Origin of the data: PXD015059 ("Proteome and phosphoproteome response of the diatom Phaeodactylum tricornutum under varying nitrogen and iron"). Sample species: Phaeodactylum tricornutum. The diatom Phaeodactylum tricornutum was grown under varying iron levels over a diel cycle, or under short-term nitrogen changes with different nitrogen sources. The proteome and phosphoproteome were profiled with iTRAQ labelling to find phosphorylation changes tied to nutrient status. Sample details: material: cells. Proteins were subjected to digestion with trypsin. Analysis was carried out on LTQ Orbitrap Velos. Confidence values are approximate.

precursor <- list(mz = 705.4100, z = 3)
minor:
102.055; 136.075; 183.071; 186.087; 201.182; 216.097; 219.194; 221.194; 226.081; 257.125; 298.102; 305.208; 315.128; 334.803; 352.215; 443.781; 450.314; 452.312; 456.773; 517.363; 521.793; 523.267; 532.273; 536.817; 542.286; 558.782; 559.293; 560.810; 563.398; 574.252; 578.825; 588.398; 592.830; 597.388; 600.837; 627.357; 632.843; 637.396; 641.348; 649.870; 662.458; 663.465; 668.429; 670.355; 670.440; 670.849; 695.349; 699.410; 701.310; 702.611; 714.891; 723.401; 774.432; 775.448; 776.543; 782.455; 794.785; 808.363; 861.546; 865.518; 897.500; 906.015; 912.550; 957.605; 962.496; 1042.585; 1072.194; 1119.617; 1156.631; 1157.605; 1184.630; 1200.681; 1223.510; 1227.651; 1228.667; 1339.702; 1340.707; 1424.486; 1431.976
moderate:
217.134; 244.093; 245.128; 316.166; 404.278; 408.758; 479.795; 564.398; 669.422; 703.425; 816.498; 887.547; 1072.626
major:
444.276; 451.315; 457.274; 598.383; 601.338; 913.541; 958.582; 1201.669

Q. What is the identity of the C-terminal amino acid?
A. Lysine (K)

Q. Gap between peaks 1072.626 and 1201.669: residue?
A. gap=129.043; residue=glutamate (E); residue mass=129.043

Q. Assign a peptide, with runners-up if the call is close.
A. [iTRAQ8plex]-VLADLAANEPFAFK[iTRAQ8plex]
Conf.: 99%
Other possibilities: none

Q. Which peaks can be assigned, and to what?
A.
451.315  y1
598.383  y2
669.422  y3
913.541  y5
457.274  y5^2
1042.585  y6
521.793  y6^2
1156.631  y7
1227.651  y8
404.278  b1
517.363  b2
588.398  b3
703.425  b4
887.547  b6
958.582  b7
1072.626  b8
1201.669  b9
641.348  y9-NH3^2
1184.630  b9-NH3
699.410  prec-H2O^3
186.087  int AN
216.097  int NE-CO
217.134  int PF-CO
226.081  int NE-H2O
244.093  int NE
245.128  int PF
257.125  int AAN
315.128  int ANE
316.166  int PFA
102.055  immonium E